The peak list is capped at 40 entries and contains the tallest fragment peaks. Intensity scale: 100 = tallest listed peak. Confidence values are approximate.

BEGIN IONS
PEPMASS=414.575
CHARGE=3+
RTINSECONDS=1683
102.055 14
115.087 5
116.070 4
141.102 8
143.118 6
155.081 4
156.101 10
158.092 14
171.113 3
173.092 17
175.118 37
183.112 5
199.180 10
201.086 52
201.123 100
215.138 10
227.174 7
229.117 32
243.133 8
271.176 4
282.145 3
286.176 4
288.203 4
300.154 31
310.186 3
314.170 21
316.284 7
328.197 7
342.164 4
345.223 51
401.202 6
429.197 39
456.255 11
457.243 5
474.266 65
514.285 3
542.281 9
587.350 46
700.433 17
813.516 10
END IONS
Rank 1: DIAEILLEGLR
Confidence: 99%
Alternatives: n/a
Explained intensity: 92%
Identified fragments: y1 175.118 | y2 288.203 | y3 345.223 | y4 474.266 | y5 587.350 | y6 700.433 | y7 813.516 | b2 229.117 | b3 300.154 | b4 429.197 | b5 542.281 | y1-NH3 158.092 | y2-NH3 271.176 | y3-NH3 328.197 | y4-H2O 456.255 | y4-NH3 457.243 | b3-H2O 282.145 | a2 201.123 | a4 401.202 | a5 514.285 | internal GL-CO 143.118 | internal GL 171.113 | internal AE-CO 173.092 | internal IL-CO 199.180 | internal AE 201.086 | internal EI-CO 215.138 | internal IL 227.174 | internal EI 243.133 | internal IAE 314.170 | imm. E 102.055

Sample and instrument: Digestion protease: trypsin. The mass spectrometer used was Q Exactive HF, with HCD as the fragmentation method.